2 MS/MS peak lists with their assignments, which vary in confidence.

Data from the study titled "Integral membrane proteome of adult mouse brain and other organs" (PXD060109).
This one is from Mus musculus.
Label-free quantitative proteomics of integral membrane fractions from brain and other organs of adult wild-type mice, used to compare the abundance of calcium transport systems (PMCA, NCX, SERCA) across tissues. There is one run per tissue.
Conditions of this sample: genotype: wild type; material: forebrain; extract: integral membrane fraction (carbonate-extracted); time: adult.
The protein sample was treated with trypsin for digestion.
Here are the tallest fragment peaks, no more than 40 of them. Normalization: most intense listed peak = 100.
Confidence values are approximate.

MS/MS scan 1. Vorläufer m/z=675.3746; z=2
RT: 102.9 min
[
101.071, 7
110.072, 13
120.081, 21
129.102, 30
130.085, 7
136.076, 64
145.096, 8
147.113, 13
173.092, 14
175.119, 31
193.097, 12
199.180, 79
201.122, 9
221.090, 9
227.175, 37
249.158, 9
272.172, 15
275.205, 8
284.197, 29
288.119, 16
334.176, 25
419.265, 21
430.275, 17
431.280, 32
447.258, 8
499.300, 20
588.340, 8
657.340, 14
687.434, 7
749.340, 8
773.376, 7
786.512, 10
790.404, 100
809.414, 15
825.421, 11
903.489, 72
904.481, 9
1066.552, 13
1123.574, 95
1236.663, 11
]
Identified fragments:
790.404	y7
1123.574	y10
199.180	a2
903.489	y8
136.076	Y immonium
227.175	b2
175.119	y1
284.197	b3
334.176	internal-LGY
419.265	a4
1066.552	y9
193.097	internal-GY-CO
1236.663	y11
201.122	internal-LS
221.090	internal-GY
588.340	y5
447.258	b4
773.376	y7-NH3
Candidates, best first:
1. ILGYLN[Deamidated]SNVLSR: low
2. ILGYLNSN[Deamidated]VLSR: very low
Protein's organism: Mus musculus

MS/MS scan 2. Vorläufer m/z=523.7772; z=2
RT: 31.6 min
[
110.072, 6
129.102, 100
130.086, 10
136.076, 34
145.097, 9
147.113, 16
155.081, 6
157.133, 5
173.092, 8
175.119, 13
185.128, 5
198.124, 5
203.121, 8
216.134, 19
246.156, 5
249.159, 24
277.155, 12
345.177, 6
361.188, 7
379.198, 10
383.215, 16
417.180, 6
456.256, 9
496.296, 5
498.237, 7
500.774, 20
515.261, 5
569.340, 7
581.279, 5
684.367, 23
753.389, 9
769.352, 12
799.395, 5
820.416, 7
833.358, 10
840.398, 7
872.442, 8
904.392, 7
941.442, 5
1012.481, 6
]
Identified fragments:
129.102	y1-H2O
684.367	b6
147.113	y1
130.086	y1-NH3
456.256	b4
872.442	y8-H2O
569.340	b5
345.177	y3-H2O
515.261	prec-NH3++
799.395	b7
Candidates, best first:
1. RAEVLDS[Formyl]TK: moderate
2. RAEVLDST[Formyl]K: very low
Protein's organism: Mus musculus